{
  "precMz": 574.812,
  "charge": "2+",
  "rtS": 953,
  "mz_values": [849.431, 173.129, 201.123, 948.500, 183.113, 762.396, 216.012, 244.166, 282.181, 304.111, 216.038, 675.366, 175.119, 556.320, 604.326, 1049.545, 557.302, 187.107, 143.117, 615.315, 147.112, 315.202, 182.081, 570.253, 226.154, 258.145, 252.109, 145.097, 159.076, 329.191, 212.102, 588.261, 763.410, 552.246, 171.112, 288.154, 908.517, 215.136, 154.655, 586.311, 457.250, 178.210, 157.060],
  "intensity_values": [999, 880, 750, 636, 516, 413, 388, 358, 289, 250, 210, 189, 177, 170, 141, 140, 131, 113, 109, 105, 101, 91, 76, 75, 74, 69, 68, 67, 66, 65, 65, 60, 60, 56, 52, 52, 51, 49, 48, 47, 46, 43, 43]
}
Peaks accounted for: y1 +K 147.112 | y2 +P 244.166 | y9 948.500 | y10 +T 1049.545 | b2 +VT 201.123 | b3 +S 288.154 | y2-H2O 226.154 | b2-H2O 183.113 | a2 173.129 | int(SV) 187.107 | int(EK) 258.145 | int(SSE) 304.111 | int(KSV) 315.202
Interpretation: VTSSEKSVSPK
Assignment confidence: 95%
PTMs: none; Formula: C48H85N13O19; Calculated monoisotopic mass: 1147.6085 Da; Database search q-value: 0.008; Taxon: Bos taurus; Neutral mass: 1147.609 Da; Stretches of unproven order: S4-S9

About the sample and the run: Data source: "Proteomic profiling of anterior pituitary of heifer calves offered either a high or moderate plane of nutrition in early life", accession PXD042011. Species of origin: Bos taurus. Enzyme used for proteolysis: trypsin. Acquisition: HCD on Q Exactive HF.